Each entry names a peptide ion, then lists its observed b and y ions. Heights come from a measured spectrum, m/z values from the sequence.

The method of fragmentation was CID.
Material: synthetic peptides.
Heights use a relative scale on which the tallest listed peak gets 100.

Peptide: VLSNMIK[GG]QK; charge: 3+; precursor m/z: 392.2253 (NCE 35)
BEGIN PEAKS
peak(761.434, 2) y5
peak(658.359, 1) b6
peak(630.393, 5) y4
peak(545.275, 26) b5
peak(538.300, 15) y8²⁺
peak(517.309, 51) y3
peak(514.781, 1) b8²⁺
peak(481.758, 100) y7²⁺
peak(450.752, 1) b7²⁺
peak(438.242, 2) y6²⁺
peak(414.235, 4) b4
peak(381.221, 3) y5²⁺
peak(315.700, 6) y4²⁺
peak(275.171, 7) y2
peak(259.158, 4) y3²⁺
peak(213.160, 17) b2
peak(147.113, 2) y1
END PEAKS

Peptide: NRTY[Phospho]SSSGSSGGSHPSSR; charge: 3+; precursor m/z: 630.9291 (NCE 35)
BEGIN PEAKS
peak(1308.485, 8) b13
peak(1276.551, 3) y14
peak(1221.453, 4) b12
peak(1102.487, 4) y12
peak(1020.378, 4) b9
peak(958.434, 3) y10
peak(933.346, 7) b8
peak(876.325, 6) b7
peak(871.402, 6) y9
peak(858.834, 4) b17²⁺
peak(810.818, 3) y16²⁺
peak(789.293, 9) b6
peak(784.370, 23) y8
peak(727.348, 22) y7
peak(723.276, 27) b14²⁺
peak(638.779, 10) y14²⁺
peak(615.229, 18) b4
peak(611.230, 15) b12²⁺
peak(595.263, 49) y13²⁺
peak(583.295, 34) y5
peak(582.719, 50) b11²⁺
peak(554.209, 8) b10²⁺
peak(551.747, 19) y12²⁺
peak(510.693, 5) b9²⁺
peak(508.231, 10) y11²⁺
peak(446.236, 100) y4
peak(392.688, 9) y8²⁺
peak(372.199, 4) b3
peak(364.178, 4) y7²⁺
peak(349.183, 5) y3
peak(308.118, 3) b4²⁺
peak(292.151, 14) y5²⁺
peak(271.151, 6) b2
END PEAKS

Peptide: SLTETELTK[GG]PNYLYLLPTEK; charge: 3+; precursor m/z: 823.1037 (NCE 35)
BEGIN PEAKS
peak(1604.817, 1) b13
peak(1491.733, 2) b12
peak(1350.730, 14) y11
peak(1328.669, 2) b11
peak(1253.678, 2) y10
peak(1161.099, 2) b19²⁺
peak(1139.635, 8) y9
peak(1134.094, 52) y18²⁺
peak(1117.573, 58) b9
peak(1083.570, 5) y17²⁺
peak(997.528, 35) b16²⁺
peak(976.571, 31) y8
peak(884.444, 20) b14²⁺
peak(875.436, 47) b8
peak(863.487, 100) y7
peak(802.912, 11) b13²⁺
peak(774.388, 16) b7
peak(746.370, 14) b12²⁺
peak(700.424, 59) y6
peak(675.869, 88) y11²⁺
peak(664.838, 2) b11²⁺
peak(661.304, 10) b6
peak(627.342, 3) y10²⁺
peak(607.817, 3) b10²⁺
peak(587.340, 61) y5
peak(570.321, 4) y9²⁺
peak(559.290, 2) b9²⁺
peak(532.261, 5) b5
peak(488.789, 9) y8²⁺
peak(474.256, 85) y4
peak(432.247, 3) y7²⁺
peak(431.214, 3) b4
peak(377.203, 3) y3
peak(302.171, 2) b3
peak(276.155, 2) y2
END PEAKS

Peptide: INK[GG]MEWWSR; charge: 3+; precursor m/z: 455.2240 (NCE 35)
BEGIN PEAKS
peak(916.435, 6) b6
peak(763.352, 12) y5
peak(730.355, 25) b5
peak(634.310, 50) y4
peak(625.790, 57) y8²⁺
peak(601.313, 14) b4
peak(595.277, 3) b8²⁺
peak(568.769, 43) y7²⁺
peak(551.761, 21) b7²⁺
peak(470.272, 8) b3
peak(448.230, 100) y3
peak(382.180, 5) y5²⁺
peak(365.681, 28) b5²⁺
peak(317.658, 47) y4²⁺
peak(301.160, 4) b4²⁺
peak(262.151, 43) y2
peak(235.640, 2) b3²⁺
peak(228.134, 14) b2
peak(224.619, 8) y3²⁺
peak(175.119, 5) y1
peak(131.579, 1) y2²⁺
END PEAKS

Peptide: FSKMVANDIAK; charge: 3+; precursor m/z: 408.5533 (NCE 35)
BEGIN PEAKS
peak(893.419, 2) b8
peak(730.409, 2) y7
peak(664.349, 9) b6
peak(631.341, 26) y6
peak(593.312, 10) b5
peak(560.304, 43) y5
peak(539.273, 52) b10²⁺
peak(503.755, 100) b9²⁺
peak(495.276, 39) y9²⁺
peak(494.243, 6) b4
peak(447.213, 20) b8²⁺
peak(446.261, 31) y4
peak(389.699, 12) b7²⁺
peak(365.708, 4) y7²⁺
peak(363.203, 4) b3
peak(332.678, 13) b6²⁺
peak(331.234, 17) y3
peak(316.174, 7) y6²⁺
peak(297.159, 4) b5²⁺
peak(280.656, 9) y5²⁺
peak(247.625, 3) b4²⁺
peak(235.108, 8) b2
peak(218.150, 7) y2
peak(166.121, 1) y3²⁺
peak(147.113, 8) y1
END PEAKS